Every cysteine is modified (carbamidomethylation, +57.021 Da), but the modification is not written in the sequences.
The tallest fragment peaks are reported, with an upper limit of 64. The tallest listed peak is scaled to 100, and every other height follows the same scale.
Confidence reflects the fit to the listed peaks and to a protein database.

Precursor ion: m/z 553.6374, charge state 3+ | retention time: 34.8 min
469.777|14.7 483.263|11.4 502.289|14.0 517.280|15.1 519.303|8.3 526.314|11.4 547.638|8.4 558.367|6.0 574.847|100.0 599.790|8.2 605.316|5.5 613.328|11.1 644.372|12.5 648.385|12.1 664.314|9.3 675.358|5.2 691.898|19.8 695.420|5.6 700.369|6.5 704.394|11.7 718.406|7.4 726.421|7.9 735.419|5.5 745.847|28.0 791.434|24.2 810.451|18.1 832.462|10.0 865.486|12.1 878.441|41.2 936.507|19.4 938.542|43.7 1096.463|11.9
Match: EFSFPIKDHLQLGK, probability 0.99
Modifications: none; Calculated monoisotopic mass: 1657.8828 Da; Bond coverage: 8 of 13; Measured neutral mass: 1657.890 Da; Residues the ladder does not order: E1-F2, L10-K14
Assignments: 469.777 (y8++) | 526.314 (y9++) | 547.638 (prec-H2O+++) | 558.367 (y5) | 574.847 (y10++) | 648.385 (y11++) | 691.898 (y12++) | 695.420 (y6) | 810.451 (y7) | 938.542 (y8)

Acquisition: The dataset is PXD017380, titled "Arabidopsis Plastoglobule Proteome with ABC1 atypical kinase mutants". Sample species: Arabidopsis thaliana. Experimental condition: strain: Col-0; time: 2.5 weeks growth; medium: soil, 16 hour photoperiod. The digest was prepared with trypsin. Acquisition instrument: Q Exactive.